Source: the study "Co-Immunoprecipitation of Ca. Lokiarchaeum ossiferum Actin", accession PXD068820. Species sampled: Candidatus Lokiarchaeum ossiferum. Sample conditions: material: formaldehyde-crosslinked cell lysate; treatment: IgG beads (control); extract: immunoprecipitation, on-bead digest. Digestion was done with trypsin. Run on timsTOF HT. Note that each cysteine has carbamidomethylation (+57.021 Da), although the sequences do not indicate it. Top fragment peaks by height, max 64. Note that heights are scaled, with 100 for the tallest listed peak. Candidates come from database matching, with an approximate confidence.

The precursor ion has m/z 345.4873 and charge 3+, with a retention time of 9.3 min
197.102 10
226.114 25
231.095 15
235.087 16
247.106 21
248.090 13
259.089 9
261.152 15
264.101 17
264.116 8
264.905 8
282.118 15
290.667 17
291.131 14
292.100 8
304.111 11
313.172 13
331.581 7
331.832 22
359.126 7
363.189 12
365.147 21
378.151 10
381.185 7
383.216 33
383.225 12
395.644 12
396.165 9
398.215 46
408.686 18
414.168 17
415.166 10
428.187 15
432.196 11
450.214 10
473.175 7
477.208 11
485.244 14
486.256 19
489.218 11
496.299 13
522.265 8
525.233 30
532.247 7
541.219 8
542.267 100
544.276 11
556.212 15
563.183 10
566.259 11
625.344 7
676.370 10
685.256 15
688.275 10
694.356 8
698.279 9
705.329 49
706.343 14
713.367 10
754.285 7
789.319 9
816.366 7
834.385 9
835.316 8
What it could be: {"AEEYGSHNK": "very high"}
Mods: none
Elemental formula: C43H63N13O17
Monoisotopic mass: 1033.4465 Da
Error: -6.2 ppm
Explained intensity: 32%
Bonds covered: 6 of 8
Source protein: Isocitrate dehydrogenase (NADP(+)) (NEF87_000071, A0ABY6HMJ4)
Species: Candidatus Lokiarchaeum
Observed mass: 1033.440 Da
Order not fixed by the main ion series: A1-E2, N8-K9
Ions assigned: 261.15 y2 +NK | 398.22 y3 +H | 485.24 y4 +S | 542.27 y5 +G | 705.33 y6 +Y | 834.39 y7 +E | 381.19 y3-NH3 | 525.23 y5-NH3 | 816.37 y7-H2O | 408.69 y7-H2O++ | 282.12 internal-GSH